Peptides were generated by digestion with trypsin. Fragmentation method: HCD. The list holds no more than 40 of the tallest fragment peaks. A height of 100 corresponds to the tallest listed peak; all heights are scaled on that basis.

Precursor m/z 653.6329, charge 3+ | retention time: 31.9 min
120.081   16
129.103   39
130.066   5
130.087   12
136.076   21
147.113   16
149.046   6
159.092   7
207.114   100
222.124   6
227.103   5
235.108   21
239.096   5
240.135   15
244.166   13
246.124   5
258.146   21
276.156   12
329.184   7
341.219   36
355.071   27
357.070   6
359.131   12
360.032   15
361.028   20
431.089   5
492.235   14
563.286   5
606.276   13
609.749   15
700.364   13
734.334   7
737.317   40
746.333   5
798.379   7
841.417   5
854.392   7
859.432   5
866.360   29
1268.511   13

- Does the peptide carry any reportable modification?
  Modifications to report: none.

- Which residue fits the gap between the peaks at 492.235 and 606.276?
  Gap 114.041: asparagine (N), residue mass 114.043.

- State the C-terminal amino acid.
  Lysine (K)

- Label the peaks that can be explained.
  imm. F 120.081
y1-H2O 129.103
y1-NH3 130.087
y1 147.113
imm. W 159.092
a2 207.114
b2 235.108
y2-H2O 258.146
y2 276.156
int(EKA) 329.184
y4 492.235
b5 563.286
y5 606.276
b12²⁺ 734.334
y6 737.317
y13²⁺ 798.379
y14-NH3²⁺ 854.392
y7 866.360
y10 1268.511

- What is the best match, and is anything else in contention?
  {"SFEKAKESWEMNSEEK": "high"}

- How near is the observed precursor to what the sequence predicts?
  Referenced to the computed m/z of 653.6315, the error is +2.1 ppm.

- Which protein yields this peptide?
  Peptidyl-prolyl cis-trans isomerase FKBP4 (FKBP4, Q02790), residues 251 to 266.